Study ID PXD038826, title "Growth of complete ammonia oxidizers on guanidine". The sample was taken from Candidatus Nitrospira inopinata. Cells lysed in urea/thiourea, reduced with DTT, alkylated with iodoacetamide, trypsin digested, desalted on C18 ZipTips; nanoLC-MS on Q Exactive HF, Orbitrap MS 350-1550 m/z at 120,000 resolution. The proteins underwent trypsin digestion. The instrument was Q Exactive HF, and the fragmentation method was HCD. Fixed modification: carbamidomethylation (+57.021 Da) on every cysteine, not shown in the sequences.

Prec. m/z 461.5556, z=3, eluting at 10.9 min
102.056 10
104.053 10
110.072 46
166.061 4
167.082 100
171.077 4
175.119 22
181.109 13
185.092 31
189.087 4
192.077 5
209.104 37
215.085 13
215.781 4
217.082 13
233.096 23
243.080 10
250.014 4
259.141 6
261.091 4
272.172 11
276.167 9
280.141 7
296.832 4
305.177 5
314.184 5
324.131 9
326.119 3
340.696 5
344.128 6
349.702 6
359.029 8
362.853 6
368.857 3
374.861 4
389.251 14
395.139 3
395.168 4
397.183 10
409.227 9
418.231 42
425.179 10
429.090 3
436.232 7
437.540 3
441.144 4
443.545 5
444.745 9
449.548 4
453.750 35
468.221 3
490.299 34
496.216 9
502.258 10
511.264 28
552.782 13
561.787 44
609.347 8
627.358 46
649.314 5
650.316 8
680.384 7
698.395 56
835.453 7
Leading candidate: EMTDAHAHTLTR (confident)
Elemental formula: C56H91N19O20S; Bond coverage: 10 of 11; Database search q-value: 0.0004; Protein match: Uncharacterized protein (NITINOP_1407, A0A0S4KTB7); Protein positions: 100-111; Organism: Candidatus Nitrospira; Observed mass: 1381.645 Da
Fragment matches: y1 (175.119), y2 (276.167), y3 (389.251), y4 (490.299), y5 (627.358), y5^2 (314.184), y6 (698.395), y6^2 (349.702), y7 (835.453), y7^2 (418.231), y8^2 (453.750), y9^2 (511.264), y10^2 (561.787), y10^3 (374.861), b2 (261.091), y2-17 (259.141), y5-18 (609.347), y5-18^2 (305.177), y6-18 (680.384), y6-18^2 (340.696), y7-18^2 (409.227), y8-18^2 (444.745), y9-18^2 (502.258), y10-18^2 (552.782), b2-18 (243.080), b3-18 (344.128), a1 (102.056), a2 (233.096), AH-28 internal (181.109), TD-28 internal (189.087), AH internal (209.104), TD internal (217.082), AHA internal (280.141), DAH internal (324.131), DAHA internal (395.168), TDAH internal (425.179), imm. M (104.053), imm. H (110.072)